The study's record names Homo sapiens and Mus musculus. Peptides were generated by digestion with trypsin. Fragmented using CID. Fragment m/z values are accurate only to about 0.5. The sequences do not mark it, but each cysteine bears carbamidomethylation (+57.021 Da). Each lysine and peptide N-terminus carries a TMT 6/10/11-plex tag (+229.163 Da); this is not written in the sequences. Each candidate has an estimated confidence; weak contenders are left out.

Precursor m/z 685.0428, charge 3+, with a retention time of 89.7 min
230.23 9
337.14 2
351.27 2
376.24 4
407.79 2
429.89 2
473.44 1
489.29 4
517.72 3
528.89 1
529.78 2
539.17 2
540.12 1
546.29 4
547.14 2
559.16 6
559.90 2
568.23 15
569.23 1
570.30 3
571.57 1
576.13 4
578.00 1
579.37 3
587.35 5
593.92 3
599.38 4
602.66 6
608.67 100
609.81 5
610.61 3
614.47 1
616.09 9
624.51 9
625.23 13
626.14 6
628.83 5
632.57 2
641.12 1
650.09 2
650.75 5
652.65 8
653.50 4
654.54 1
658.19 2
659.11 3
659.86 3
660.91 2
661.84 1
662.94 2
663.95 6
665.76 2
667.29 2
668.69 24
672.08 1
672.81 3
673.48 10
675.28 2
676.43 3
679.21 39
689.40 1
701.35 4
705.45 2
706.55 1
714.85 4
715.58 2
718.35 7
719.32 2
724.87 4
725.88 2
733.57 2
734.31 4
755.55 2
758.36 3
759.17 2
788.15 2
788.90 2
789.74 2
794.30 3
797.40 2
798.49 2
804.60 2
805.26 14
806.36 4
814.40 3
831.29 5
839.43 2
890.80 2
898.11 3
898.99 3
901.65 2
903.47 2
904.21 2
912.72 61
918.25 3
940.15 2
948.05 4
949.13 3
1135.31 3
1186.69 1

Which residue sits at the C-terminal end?
N, asparagine.

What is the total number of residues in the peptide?
14 residues.

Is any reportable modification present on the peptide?
No modifications to list.

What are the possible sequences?
RGEEIYGTISMKPN
ID confidence: 99%

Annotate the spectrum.
mz,ion
230.23,y2
587.35,y3
718.35,y4
805.26,y5
814.40,b5
517.72,b7²⁺
568.23,b8²⁺
625.23,b9²⁺
668.69,b10²⁺
912.72,b12²⁺
608.67,b12³⁺
616.09,b9-H2O²⁺
673.48,a4
679.21,precursor-H2O³⁺
719.32,y4 iso1
806.36,y5 iso1

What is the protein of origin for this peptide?
Protein arginine N-methyltransferase 8 (PRMT8, Q9NR22, Homo sapiens), residues 350 to 363; it is shared, with other genes numbering 1.

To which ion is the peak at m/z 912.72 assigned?
The annotation at m/z 912.72 is b12²⁺, which stands for the first 12 residues (RGEEIYGTISMK), charge 2+.